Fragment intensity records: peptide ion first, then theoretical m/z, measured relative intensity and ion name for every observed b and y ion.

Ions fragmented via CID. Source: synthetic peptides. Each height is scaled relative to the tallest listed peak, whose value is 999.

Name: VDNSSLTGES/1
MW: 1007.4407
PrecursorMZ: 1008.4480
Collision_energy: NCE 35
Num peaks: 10
503.210 40 b5
506.246 80 y5
593.278 40 y6
616.294 150 b6
680.310 30 y7
717.341 130 b7
774.363 170 b8
794.353 60 y8
903.405 999 b9
909.380 30 y9

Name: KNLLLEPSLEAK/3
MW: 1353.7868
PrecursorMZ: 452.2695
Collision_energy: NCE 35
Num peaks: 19
218.150 40 y2
235.160 10 b4^2
243.145 50 b2
291.702 130 b5^2
322.684 999 y6^2
347.193 60 y3
356.229 480 b3
387.206 60 y7^2
404.750 20 b7^2
443.748 40 y8^2
460.277 10 y4
469.313 220 b4
547.309 30 y5
569.329 10 b10^2
582.397 250 b5
604.848 10 b11^2
644.361 589 y6
711.440 440 b6
773.404 20 y7

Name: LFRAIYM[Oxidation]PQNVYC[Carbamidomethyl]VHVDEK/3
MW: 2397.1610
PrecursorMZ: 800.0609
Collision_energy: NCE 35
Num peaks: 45
276.155 140 y2
314.158 20 y5^2
363.693 20 y6^2
391.182 90 y3
417.261 40 b3
443.708 30 y7^2
456.244 30 b7^2
488.298 30 b4
490.251 80 y4
504.770 20 b8^2
525.240 140 y8^2
568.800 110 b9^2
574.774 40 y9^2
601.382 150 b5
625.821 60 b10^2
627.310 250 y5
631.795 40 y10^2
675.355 270 b11^2
695.825 20 y11^2
726.378 170 y6
744.351 490 y12^2
756.887 70 b12^2
764.445 240 b6
817.869 40 y13^2
836.902 60 b13^2
886.409 280 y7
899.400 60 y14^2
911.481 669 b7
954.966 240 b15^2
955.942 70 y15^2
991.461 50 y16^2
1004.500 290 b16^2
1008.534 20 b8
1049.472 679 y8
1062.014 999 b17^2
1069.511 20 y17^2
1126.535 160 b18^2
1136.592 80 b9
1148.541 140 y9
1250.635 30 b10
1262.583 200 y10
1349.703 80 b11
1487.695 60 y12
1512.767 10 b12
1771.866 10 b14

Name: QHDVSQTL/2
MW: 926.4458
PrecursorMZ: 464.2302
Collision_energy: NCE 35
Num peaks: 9
233.150 666 y2
361.208 74 y3
381.152 333 b3
398.683 999 b7^2
448.240 185 y4
480.220 185 b4
567.252 111 b5
695.311 851 b6
796.358 481 b7

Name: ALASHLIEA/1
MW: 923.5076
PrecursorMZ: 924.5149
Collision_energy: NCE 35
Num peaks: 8
480.257 140 b5
582.325 60 y5
593.341 729 b6
669.357 70 y6
706.425 999 b7
740.394 50 y7
835.467 799 b8
853.478 20 y8

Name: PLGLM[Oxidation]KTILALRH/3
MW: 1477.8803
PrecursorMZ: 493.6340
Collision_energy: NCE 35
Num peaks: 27
156.077 120 y1
211.144 80 b2
248.653 30 y4^2
268.166 20 b3
305.195 60 y5^2
312.178 50 y2
328.694 20 b6^2
361.737 10 y6^2
379.217 90 b7^2
412.261 100 y7^2
425.262 210 y3
435.760 90 b8^2
476.309 799 y8^2
527.820 30 b10^2
528.285 130 b5
549.826 60 y9^2
584.362 20 b11^2
606.368 30 y10^2
609.383 310 y5
634.879 999 y11^2
656.380 120 b6
662.413 460 b12^2
691.421 240 y12^2
722.467 60 y6
757.428 50 b7
823.515 80 y7
870.512 30 b8